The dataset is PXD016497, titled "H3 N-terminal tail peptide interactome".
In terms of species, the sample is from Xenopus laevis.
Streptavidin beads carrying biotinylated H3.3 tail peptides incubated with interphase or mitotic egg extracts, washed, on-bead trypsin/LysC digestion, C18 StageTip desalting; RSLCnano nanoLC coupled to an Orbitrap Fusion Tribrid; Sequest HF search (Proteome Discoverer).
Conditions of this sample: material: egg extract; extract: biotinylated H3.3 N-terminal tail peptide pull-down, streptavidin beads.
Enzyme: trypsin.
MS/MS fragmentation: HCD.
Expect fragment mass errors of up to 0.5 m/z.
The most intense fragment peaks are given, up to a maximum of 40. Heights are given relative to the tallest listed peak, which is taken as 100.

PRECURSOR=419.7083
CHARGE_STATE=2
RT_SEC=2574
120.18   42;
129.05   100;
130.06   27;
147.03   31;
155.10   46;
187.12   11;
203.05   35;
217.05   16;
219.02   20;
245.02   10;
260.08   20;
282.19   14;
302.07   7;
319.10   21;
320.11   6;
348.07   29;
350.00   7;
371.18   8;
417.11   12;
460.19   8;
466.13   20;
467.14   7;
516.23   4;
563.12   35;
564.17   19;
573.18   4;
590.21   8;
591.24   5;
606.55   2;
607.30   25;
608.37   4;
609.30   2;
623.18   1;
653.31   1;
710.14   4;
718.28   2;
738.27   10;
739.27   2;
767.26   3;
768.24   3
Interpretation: AGFPFGDK
Match probability: 0.99
Modifications: none
Molecular formula: C40H55N9O11
Matched intensity: 46%
Backbone bonds with an ion: 6 of 7
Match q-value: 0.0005
Observed mass: 837.402 Da
Residues whose order the peaks leave open: G6-D7
Peak assignments:
129.05: b2
120.18: F immonium
563.12: y5
147.03: y1
319.10: y3
466.13: y4
282.19: y5++
245.02: y2-NH3
302.07: y3-NH3
467.14: y4 13C
710.14: y6
767.26: y7